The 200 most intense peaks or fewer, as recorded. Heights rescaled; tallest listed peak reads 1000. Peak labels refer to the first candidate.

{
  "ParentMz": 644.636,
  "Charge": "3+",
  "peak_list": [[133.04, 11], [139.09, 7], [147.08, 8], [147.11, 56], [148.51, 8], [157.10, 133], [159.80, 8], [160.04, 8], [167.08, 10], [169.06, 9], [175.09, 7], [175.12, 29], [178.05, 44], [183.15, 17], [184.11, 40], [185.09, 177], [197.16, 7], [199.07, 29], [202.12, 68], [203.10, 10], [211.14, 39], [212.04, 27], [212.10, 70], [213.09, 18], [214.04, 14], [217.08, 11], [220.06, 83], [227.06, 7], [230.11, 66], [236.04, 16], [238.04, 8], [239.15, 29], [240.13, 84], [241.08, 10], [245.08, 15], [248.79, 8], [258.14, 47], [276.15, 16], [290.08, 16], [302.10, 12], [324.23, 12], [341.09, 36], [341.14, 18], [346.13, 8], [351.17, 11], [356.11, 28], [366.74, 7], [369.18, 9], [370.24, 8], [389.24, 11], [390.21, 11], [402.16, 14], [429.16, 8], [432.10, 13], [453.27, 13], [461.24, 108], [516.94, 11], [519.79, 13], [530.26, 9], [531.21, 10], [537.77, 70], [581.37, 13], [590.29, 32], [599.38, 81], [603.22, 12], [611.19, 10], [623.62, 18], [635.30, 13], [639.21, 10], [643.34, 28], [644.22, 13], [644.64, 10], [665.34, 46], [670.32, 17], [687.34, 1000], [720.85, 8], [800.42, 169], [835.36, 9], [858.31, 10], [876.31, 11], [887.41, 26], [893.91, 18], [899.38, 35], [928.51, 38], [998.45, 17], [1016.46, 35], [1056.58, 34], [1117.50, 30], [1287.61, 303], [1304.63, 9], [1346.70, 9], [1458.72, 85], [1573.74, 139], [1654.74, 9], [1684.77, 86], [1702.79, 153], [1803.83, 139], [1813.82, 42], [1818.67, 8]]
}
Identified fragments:
mz,ion
175.12,y1
390.21,y3
461.24,y4
590.29,y5
687.34,y6
800.42,y7
928.51,y8
1056.58,y9
665.34,y12++
1458.72,y13
1573.74,y14
1702.79,y15
1803.83,y16
230.11,b2
603.22,b5
670.32,y6-NH3
519.79,y9-H2O++
720.85,y13-H2O++
1684.77,y15-H2O
893.91,y16-NH3++
212.10,b2-H2O
341.14,b3-H2O
858.31,b8-H2O
202.12,a2
644.64,precursor+++
183.15,int. IP-CO
199.07,int. SE-H2O
211.14,int. IP
217.08,int. SE
227.06,int. ED-H2O
245.08,int. ED
302.10,int. DEG
402.16,int. GSEQ
First choice: (cam)-ATEDEGSEQKIPEATNR 85% or anything else 15%
Modifications: carbamidomethylation on the N-terminus
Chemical formula: C77H126N24O34
Backbone bonds with an ion: 13 of 16
From protein: Antithrombin-III (SERPINC1, P01008)
Location: 62-78
Neutral mass: 1930.886 Da
Stretches of unproven order: G6-E8, T15-N16

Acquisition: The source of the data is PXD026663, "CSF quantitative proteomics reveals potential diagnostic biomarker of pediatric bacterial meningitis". This one is from Homo sapiens. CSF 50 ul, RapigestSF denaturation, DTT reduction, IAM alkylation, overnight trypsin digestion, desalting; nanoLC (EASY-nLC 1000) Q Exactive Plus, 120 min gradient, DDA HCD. Recorded for this sample: material: cerebrospinal fluid. enzyme=trypsin. Where isotope peaks gave a fragment's charge, it was converted to its singly charged m/z.